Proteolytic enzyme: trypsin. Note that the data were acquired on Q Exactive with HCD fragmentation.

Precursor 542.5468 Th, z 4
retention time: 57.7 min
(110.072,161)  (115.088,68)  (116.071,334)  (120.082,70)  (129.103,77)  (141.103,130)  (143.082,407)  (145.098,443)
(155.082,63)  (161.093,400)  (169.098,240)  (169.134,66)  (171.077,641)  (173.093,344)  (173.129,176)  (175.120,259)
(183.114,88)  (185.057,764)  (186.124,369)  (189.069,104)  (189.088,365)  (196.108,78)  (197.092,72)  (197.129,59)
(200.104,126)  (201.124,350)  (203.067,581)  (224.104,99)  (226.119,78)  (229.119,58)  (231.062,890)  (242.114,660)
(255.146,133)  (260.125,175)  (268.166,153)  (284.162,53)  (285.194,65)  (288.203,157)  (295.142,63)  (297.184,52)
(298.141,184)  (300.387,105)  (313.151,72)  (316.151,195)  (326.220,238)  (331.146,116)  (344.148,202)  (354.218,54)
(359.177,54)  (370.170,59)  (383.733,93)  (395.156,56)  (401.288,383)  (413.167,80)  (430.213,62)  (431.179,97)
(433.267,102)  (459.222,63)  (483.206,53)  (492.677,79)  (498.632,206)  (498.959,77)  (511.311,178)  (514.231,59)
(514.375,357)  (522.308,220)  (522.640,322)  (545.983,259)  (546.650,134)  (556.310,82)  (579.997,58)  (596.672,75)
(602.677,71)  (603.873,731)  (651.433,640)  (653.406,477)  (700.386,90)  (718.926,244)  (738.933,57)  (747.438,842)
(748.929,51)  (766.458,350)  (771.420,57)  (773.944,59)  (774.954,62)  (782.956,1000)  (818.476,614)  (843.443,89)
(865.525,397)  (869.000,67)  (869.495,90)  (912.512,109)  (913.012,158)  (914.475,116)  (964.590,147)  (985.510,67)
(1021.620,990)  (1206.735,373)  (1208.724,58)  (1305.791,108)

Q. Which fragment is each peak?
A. 175.120 y1, 288.203 y2, 401.288 y3, 514.375 y4, 651.433 y5, 326.220 y5²⁺, 766.458 y6, 383.733 y6²⁺, 865.525 y7, 433.267 y7²⁺, 964.590 y8, 1021.620 y9, 511.311 y9²⁺, 1206.735 y10, 603.873 y10²⁺, 1305.791 y11, 653.406 y11²⁺, 718.926 y12²⁺, 747.438 y13²⁺, 498.632 y13³⁺, 782.956 y14²⁺, 522.308 y14³⁺, 818.476 y15²⁺, 545.983 y15³⁺, 869.000 y16²⁺, 912.512 y17²⁺, 231.062 b2, 344.148 b3, 431.179 b4, 738.933 y13-NH3²⁺, 773.944 y14-H2O²⁺, 413.167 b4-H2O, 203.067 a2, 316.151 a3, 115.088 int AA-CO, 143.082 int AA, 145.098 int TA-CO, 155.082 int TA-H2O, 161.093 int ST-CO, 171.077 int ST-H2O, 173.093 int TA, 173.129 int IS-CO, 183.114 int IS-H2O, 189.069 int GM, 189.088 int ST, 200.104 int AAG, 201.124 int IS, 229.119 int DI, 242.114 int STA-H2O, 260.125 int STA, 285.194 int VK(cam), 331.146 int AAGM, 359.177 int AGMV, 110.072 immonium H, 522.640 y14³⁺ iso1, 869.495 y16²⁺ iso1, 913.012 y17²⁺ iso1

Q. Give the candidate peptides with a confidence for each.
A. DDISTAAGMVK(cam)GVVDHLLLR (fairly high)

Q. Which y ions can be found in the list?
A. y1, y2, y3, y4, y5, y6, y7, y8, y9, y10, y11, y12, y13, y14, y15, y16 and y17.

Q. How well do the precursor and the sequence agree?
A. Error in ppm: +5.3 (calculated m/z 542.5439).